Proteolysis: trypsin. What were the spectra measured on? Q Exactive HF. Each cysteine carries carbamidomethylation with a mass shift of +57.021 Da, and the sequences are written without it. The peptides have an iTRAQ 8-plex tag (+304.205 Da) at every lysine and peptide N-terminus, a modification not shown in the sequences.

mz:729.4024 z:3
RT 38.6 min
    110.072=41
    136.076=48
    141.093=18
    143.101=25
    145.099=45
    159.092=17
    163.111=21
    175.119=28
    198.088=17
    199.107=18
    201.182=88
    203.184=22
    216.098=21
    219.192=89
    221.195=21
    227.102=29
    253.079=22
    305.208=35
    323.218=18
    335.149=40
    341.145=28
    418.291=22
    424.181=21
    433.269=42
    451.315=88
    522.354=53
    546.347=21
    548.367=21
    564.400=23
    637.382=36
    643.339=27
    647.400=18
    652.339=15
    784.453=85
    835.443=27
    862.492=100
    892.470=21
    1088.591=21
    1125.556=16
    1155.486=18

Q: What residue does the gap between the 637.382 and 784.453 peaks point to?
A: The gap amounts to 147.071; the matching residue is phenylalanine (F) at residue mass 147.068.

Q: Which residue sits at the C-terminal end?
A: Lysine, K.

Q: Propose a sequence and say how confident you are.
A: QLTTNPENTVFDAK
Reliability: confident

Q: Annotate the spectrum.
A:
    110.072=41 ?
    136.076=48 ?
    141.093=18 ?
    143.101=25 ?
    145.099=45 ?
    159.092=17 ?
    163.111=21 ?
    175.119=28 ?
    198.088=17 ?
    199.107=18 ?
    201.182=88 ?
    203.184=22 ?
    216.098=21 ?
    219.192=89 ?
    221.195=21 ?
    227.102=29 ?
    253.079=22 ?
    305.208=35 ?
    323.218=18 ?
    335.149=40 ?
    341.145=28 int(NPE)
    418.291=22 ?
    424.181=21 ?
    433.269=42 b1
    451.315=88 y1
    522.354=53 y2
    546.347=21 b2
    548.367=21 ?
    564.400=23 ?
    637.382=36 y3
    643.339=27 ?
    647.400=18 b3
    652.339=15 ?
    784.453=85 y4
    835.443=27 ?
    862.492=100 b5
    892.470=21 ?
    1088.591=21 b7
    1125.556=16 ?
    1155.486=18 ?

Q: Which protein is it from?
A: Bip (C7M84_015661, A0A423SQ51), residues 98 to 111 (shared; other genes: 2).

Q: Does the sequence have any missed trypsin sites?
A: Zero missed sites.